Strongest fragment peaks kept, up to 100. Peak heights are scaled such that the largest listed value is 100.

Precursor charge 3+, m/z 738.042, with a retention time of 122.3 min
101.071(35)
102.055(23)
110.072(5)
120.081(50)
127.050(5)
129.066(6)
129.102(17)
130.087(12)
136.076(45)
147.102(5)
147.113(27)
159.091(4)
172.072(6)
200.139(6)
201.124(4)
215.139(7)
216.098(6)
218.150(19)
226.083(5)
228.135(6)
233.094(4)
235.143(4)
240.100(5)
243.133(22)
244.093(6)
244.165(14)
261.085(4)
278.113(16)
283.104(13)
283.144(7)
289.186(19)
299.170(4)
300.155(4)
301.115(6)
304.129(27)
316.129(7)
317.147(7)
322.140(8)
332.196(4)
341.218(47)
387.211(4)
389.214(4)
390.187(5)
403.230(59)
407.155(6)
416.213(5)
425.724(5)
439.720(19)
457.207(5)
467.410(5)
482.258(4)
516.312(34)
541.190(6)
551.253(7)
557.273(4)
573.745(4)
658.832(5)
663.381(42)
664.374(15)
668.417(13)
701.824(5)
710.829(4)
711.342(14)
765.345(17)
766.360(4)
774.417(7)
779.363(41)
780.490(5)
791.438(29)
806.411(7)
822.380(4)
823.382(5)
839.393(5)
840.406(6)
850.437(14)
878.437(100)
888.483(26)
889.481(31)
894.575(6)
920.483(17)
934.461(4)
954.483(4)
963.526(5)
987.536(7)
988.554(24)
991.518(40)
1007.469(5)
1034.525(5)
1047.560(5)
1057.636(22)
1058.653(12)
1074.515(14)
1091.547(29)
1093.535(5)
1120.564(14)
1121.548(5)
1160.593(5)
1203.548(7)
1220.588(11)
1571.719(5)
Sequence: LGEHNIDVLEGNEQFINAAK as its M+1 isotope
Conf.: 90%
Modifications: none; Calculated monoisotopic mass: 2210.0968 Da; Explained intensity: 60%; Bond coverage: 15 of 19; Neutral mass: 2211.104 Da (M+1 peak)
Matched peaks: 101.071 (imm. Q) | 102.055 (imm. E) | 110.072 (imm. H) | 120.081 (imm. F) | 129.102 (y1-H2O) | 130.087 (y1-NH3) | 147.113 (y1) | 172.072 (GN internal) | 200.139 (y2-H2O) | 201.124 (y2-NH3) | 215.139 (LE-CO internal) | 216.098 (NE-CO internal) | 218.150 (y2) | 226.083 (NE-H2O internal) | 228.135 (NI internal) | 243.133 (LE internal) | 244.093 (NE internal) | 283.104 (EGN-H2O internal) | 289.186 (y3) | 299.170 (INA internal) | 300.155 (b3) | 301.115 (EGN internal) | 332.196 (y6++) | 390.187 (b7++) | 403.230 (y4) | 439.720 (b8++) | 516.312 (y5) | 551.253 (b5) | 658.832 (y12-NH3++) | 663.381 (y6) | 766.360 (b14-NH3++) | 774.417 (y7-NH3) | 779.363 (b7) | 791.438 (y7) | 839.393 (b15-H2O++) | 850.437 (a8) | 878.437 (b8) | 920.483 (y8) | 963.526 (a9) | 991.518 (b9) | 1034.525 (y9) | 1074.515 (y10-NH3) | 1091.547 (y10) | 1120.564 (b10) | 1220.588 (y11)

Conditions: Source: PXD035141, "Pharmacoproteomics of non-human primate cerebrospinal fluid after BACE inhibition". Material from Macaca mulatta was analysed. The proteins were cleaved with trypsin. Instrument = Q Exactive; fragmentation = HCD.